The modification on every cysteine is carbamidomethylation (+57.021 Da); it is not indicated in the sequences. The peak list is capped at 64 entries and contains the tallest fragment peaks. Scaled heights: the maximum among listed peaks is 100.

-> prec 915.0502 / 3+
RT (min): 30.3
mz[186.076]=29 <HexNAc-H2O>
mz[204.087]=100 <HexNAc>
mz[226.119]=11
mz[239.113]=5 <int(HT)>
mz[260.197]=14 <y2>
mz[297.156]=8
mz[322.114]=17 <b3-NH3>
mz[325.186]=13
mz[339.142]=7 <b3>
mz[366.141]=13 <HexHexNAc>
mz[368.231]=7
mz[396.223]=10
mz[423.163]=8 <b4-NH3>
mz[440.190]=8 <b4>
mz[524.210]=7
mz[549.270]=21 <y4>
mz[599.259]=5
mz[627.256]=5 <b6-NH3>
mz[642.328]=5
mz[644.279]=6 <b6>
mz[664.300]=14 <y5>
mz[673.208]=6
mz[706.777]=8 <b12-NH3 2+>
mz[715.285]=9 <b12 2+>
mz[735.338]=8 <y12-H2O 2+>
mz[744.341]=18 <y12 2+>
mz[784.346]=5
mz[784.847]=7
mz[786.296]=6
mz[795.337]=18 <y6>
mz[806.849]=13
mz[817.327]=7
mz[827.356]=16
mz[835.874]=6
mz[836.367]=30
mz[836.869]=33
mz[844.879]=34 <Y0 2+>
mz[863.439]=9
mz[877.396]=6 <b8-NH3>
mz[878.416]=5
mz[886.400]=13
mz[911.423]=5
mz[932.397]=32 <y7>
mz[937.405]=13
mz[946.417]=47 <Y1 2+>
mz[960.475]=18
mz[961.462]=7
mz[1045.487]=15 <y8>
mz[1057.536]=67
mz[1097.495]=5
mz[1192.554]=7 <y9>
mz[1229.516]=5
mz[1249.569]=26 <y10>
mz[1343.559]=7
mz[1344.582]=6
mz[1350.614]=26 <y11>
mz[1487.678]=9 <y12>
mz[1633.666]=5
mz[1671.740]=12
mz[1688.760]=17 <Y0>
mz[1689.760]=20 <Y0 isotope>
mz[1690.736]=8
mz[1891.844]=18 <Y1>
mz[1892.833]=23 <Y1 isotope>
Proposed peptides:
  SN(HexNAc2Hex4)HTGFLHMDCEIK (0.90)
PTMs: an N-glycan of composition HexNAc2Hex4 on N2; Molecular formula: C111H175N23O53S2; Precursor mass error: +5.1 ppm; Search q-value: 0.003; Protein match: Inactive rhomboid protein 2 (RHBDF2, Q6PJF5); Taxon: Homo sapiens; Precursor neutral mass: 2742.129 Da

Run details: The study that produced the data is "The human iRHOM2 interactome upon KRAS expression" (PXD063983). Species of origin: Homo sapiens. Conditions of this sample: material: cells (anti-HA immunoprecipitate); genotype: HA-iRhom2 wild type; treatment: KRAS G12V expression; medium: DMEM high glucose with 10% FBS; extract: anti-HA pull-down, on-bead tryptic digest. Proteolysis: trypsin. The peptide ions were fragmented by HCD; the mass spectrometer was Q Exactive.